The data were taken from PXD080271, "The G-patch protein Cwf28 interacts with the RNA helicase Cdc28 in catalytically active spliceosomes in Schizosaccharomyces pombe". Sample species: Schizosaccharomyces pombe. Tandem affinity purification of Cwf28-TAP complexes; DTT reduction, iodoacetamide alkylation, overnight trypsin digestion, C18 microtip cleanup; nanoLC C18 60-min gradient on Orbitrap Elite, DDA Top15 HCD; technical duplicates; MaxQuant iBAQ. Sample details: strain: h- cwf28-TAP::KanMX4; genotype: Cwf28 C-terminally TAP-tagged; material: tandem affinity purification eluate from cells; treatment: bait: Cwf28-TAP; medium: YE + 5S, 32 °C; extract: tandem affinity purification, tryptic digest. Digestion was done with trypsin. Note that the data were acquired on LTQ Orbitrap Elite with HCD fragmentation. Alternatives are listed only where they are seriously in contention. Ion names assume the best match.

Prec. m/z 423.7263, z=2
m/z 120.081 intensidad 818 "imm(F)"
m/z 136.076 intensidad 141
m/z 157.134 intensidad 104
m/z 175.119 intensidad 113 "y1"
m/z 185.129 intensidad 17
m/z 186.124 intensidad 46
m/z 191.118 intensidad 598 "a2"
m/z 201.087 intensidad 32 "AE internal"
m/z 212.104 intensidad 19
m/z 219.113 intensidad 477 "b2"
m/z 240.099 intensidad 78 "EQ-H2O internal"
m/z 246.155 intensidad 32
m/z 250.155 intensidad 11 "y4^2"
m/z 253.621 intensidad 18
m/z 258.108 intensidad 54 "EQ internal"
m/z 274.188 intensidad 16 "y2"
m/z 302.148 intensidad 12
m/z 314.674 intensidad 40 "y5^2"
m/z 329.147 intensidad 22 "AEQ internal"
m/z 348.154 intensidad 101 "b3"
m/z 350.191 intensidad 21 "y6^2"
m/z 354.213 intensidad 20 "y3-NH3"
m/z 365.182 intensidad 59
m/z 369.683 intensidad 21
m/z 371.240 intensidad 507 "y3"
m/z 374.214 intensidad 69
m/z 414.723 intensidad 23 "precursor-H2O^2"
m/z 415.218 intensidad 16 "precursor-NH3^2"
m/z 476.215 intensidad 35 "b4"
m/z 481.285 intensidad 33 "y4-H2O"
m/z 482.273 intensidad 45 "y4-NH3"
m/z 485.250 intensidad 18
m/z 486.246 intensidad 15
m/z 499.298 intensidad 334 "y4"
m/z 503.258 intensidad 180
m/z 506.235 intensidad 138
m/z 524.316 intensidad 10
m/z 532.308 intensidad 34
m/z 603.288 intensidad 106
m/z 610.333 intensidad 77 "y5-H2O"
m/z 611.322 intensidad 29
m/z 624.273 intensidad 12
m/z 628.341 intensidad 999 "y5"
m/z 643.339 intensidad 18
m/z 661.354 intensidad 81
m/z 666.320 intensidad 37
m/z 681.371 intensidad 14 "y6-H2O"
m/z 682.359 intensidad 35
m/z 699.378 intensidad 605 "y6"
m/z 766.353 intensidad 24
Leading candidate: FAEQPVR, almost certain
Modifications: none
Formula: C38H59N11O11
Calculated mass: 845.4396 Da
Cleavages seen: 6 of 6
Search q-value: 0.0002
Protein: Meiotically up-regulated protein C8C9.04 (SPAC8C9.04, O14273)
Species: Schizosaccharomyces pombe
Measured neutral mass: 845.438 Da
Stretches of unproven order: none
Apparently also in the isolation window: ARYDPYEQAR, 3+, precursor 423.54. Ions: 246.155 (y2) | 374.214 (y3) | 503.258 (y4) | 506.235 (b4) | 603.288 (b5) | 666.320 (y5) | 766.353 (b6)